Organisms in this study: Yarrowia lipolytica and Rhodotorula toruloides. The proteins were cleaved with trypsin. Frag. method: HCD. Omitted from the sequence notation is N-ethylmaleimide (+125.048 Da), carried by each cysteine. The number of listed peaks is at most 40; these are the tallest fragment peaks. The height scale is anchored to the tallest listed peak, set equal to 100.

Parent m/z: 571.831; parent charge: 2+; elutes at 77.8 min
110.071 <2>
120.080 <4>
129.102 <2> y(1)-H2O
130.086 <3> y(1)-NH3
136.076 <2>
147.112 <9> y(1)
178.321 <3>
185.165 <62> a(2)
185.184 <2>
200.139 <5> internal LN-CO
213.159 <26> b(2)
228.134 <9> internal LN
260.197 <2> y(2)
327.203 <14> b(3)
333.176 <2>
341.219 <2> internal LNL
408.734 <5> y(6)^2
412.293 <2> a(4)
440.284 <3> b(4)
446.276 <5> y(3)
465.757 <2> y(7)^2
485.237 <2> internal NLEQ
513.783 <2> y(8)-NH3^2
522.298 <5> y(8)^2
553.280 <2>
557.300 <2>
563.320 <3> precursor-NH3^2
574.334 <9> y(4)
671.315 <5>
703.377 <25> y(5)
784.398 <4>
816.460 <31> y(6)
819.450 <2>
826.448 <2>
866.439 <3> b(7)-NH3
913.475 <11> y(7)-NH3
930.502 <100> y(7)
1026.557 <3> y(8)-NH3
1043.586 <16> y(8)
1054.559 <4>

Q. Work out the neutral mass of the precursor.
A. Neutral mass: 1141.647 Da; formula: (m/z − 1.00728) × 2.

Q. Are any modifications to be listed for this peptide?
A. The answer is no.

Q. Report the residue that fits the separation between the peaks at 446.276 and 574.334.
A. A gap of 128.058 fits glutamine (Q), residue mass 128.059.

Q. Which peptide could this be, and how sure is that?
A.
#1 VLNLEQWIK | 0.99

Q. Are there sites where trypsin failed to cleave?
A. Missed sites: 0.

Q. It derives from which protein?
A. RHTO0S02e00782g1_1 (RHTO0S_02e00782g, A0A061ANQ0, Rhodotorula toruloides), residues 254 to 262; number of other genes with the same peptide: 2.

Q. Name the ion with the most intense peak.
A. Ion: y(7). m/z: 930.502. Corresponds to the last 7 residues (NLEQWIK), charge 1+.

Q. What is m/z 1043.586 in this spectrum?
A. The peak at m/z 1043.586 is the ion y(8), which here means the last 8 residues (LNLEQWIK), charge 1+.